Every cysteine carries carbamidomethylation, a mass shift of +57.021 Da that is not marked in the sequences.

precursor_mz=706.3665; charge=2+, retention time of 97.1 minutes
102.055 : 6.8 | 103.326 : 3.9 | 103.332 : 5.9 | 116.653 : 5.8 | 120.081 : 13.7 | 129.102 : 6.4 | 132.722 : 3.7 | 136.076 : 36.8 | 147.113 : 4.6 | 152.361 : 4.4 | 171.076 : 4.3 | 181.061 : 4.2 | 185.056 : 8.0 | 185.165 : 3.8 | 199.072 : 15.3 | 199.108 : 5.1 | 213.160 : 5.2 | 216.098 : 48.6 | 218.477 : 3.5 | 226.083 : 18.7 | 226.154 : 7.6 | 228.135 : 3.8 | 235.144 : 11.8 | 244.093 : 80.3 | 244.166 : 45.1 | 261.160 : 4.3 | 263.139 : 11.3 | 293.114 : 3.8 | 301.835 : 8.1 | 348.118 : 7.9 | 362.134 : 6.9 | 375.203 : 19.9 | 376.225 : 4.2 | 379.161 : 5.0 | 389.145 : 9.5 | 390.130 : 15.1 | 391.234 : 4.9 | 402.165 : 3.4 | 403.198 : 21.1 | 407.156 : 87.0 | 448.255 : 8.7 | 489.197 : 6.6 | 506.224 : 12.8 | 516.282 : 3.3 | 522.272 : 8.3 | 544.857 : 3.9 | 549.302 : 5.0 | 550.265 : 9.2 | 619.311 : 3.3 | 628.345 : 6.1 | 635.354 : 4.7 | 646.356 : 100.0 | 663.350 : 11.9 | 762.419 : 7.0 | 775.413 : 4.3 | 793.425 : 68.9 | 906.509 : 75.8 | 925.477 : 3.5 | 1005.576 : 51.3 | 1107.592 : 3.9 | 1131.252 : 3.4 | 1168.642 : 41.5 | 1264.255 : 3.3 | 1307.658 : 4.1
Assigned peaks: y1 147.113 | y2 244.166 | y3 391.234 | y4 448.255 | y5 549.302 | y6 646.356 | y7 793.425 | y8 906.509 | y9 1005.576 | y10 1168.642 | b2 244.093 | b3 407.156 | b4 506.224 | b5 619.311 | y1-H2O 129.102 | y2-H2O 226.154 | y6-H2O 628.345 | y7-H2O 775.413 | b2-H2O 226.083 | b3-H2O 389.145 | b3-NH3 390.130 | b4-NH3 489.197 | a2 216.098 | a3 379.161 | int VL-CO 185.165 | int PT 199.108 | int VL 213.160 | int YV-CO 235.144 | int LF 261.160 | int YV 263.139 | int EY 293.114 | int YVL 376.225 | int FPTG 403.198 | Imm-E 102.055 | Imm-F 120.081 | Imm-Y 136.076
ID: NEYVLFPTGFPK (0.99)
PTMs: none
Theoretical neutral mass: 1410.7184 Da
Mass error: +0.1 ppm
Backbone bonds with an ion: 10 of 11
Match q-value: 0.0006
Source protein: Uncharacterized protein (AWC38_SpisGene4292, A0A2B4SPA7)
Measured neutral mass: 1410.718 Da
Residues the ladder does not order: N1-E2

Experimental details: Species of origin: Stylophora pistillata. Recorded for this sample: material: skeleton (cleaned skeletal powder); treatment: BS3 cross-linking; extract: EDTA-soluble skeletal organic matrix. The protease used was trypsin. Spectrometer: Q Exactive HF.